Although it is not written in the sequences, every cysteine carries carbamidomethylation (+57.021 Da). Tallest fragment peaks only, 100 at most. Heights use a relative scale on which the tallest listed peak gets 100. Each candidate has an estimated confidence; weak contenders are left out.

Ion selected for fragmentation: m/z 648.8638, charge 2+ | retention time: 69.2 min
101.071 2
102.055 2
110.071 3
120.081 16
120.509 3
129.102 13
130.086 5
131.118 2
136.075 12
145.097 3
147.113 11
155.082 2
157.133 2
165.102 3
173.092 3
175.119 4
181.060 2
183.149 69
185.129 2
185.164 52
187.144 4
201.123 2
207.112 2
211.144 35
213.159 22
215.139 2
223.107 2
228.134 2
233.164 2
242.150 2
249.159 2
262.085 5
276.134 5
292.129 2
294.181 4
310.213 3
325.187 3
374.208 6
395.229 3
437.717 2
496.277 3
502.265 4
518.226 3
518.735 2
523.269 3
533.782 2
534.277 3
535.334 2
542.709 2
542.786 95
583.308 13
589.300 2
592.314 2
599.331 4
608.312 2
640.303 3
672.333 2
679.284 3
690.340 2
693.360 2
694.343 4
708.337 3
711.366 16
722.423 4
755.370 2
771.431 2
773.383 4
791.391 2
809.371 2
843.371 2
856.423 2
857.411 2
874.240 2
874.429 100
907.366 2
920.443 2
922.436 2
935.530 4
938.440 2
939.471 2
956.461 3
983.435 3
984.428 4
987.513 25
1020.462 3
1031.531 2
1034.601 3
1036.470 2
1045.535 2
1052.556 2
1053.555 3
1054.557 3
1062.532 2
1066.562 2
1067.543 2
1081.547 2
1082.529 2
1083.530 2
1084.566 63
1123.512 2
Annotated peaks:
- 147.113: y1
- 294.181: y2
- 395.229: y3
- 496.277: y4
- 583.308: y5
- 711.366: y6
- 874.429: y7
- 437.717: y7^2
- 987.513: y8
- 1084.566: y9
- 542.786: y9^2
- 599.331: y10^2
- 213.159: b2
- 310.213: b3
- 129.102: y1-H2O
- 130.086: y1-NH3
- 693.360: y6-H2O
- 694.343: y6-NH3
- 856.423: y7-H2O
- 857.411: y7-NH3
- 1066.562: y9-H2O
- 1067.543: y9-NH3
- 533.782: y9-H2O^2
- 534.277: y9-NH3^2
- 185.164: a2
- 183.149: int. LP-CO
- 211.144: int. LP
- 292.129: int. YQ
- 374.208: int. PIY
- 502.265: int. PIYQ
- 589.300: int. PIYQS
- 690.340: int. PIYQST
- 101.071: imm(Q)
- 120.081: imm(F)
- 136.075: imm(Y)
Possible sequences:
1. VLPIYQSTTFK: 99%
Modified residues: none | Formula: C62H97N13O17 | Calculated monoisotopic mass: 1295.7125 Da | Precursor error: +0.4 ppm | Backbone bonds with an ion: 10 of 10 | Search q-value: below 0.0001 | Precursor neutral mass: 1295.713 Da
Further peaks fit a co-eluting peptide: ATSNDVDWLM[+15.9949]K/2 at m/z 648.30, with b2 173.092, y5 708.337, y7 922.436, y8 1036.470, y9 1123.512

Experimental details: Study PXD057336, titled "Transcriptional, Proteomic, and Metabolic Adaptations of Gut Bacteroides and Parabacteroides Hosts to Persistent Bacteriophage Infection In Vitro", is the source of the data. Proteolytic enzyme: trypsin. Instrument = Orbitrap Exploris 480; fragmentation = HCD.